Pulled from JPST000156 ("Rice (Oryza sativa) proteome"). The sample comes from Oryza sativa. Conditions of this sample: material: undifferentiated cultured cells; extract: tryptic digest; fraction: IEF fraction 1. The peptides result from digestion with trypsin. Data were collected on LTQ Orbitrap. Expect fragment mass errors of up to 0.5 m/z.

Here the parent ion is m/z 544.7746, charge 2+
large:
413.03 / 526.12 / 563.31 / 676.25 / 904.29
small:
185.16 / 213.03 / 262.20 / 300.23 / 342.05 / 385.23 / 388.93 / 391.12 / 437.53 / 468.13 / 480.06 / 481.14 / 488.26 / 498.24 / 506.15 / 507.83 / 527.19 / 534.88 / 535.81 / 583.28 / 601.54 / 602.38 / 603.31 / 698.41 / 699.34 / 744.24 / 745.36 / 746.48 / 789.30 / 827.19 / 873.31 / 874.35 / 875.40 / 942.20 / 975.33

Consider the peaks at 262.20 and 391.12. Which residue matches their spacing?
Gap 128.92: glutamate (E), residue mass 129.04.

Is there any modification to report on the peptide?
No, none.

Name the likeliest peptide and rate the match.
1) LADLIGDEDK (0.98)

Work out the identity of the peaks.
* 185.16 = b_2
* 262.20 = y_2
* 300.23 = b_3
* 385.23 = a_4
* 391.12 = y_3
* 413.03 = b_4
* 498.24 = a_5
* 506.15 = y_4
* 526.12 = b_5
* 527.19 = b_5 13C
* 535.81 = p-H2O++
* 563.31 = y_5
* 583.28 = b_6
* 676.25 = y_6
* 698.41 = b_7
* 699.34 = b_7 13C
* 789.30 = y_7
* 827.19 = b_8
* 904.29 = y_8
* 942.20 = b_9
* 975.33 = y_9